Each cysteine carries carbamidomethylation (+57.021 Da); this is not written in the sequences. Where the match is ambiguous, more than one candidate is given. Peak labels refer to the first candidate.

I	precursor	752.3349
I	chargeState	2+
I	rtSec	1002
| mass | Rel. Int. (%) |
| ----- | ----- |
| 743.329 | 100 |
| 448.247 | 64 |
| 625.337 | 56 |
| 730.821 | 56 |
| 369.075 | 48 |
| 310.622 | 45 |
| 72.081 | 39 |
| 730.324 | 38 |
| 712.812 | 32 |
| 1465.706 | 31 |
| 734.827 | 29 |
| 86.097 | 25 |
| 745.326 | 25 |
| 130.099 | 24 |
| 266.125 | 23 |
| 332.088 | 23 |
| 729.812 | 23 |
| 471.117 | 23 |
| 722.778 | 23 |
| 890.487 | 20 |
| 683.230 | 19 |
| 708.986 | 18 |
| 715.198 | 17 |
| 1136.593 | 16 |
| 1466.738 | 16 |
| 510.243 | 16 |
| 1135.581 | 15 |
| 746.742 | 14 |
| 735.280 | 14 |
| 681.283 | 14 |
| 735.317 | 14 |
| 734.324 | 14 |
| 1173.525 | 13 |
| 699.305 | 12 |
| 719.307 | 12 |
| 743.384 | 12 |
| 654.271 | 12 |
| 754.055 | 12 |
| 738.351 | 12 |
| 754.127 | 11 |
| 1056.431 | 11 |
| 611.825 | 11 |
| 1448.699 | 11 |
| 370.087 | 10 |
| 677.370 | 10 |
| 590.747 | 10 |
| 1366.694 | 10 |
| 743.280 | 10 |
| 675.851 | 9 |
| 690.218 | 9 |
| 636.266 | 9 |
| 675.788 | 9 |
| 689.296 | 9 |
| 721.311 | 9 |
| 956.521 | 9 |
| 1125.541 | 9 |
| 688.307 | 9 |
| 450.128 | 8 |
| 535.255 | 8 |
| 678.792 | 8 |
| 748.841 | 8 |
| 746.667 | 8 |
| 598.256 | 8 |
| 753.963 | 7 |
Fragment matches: -
Likeliest peptide: no confident match
Neutral mass: 1502.655 Da

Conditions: Cleavage enzyme: trypsin. Ion dissociation was performed by CID.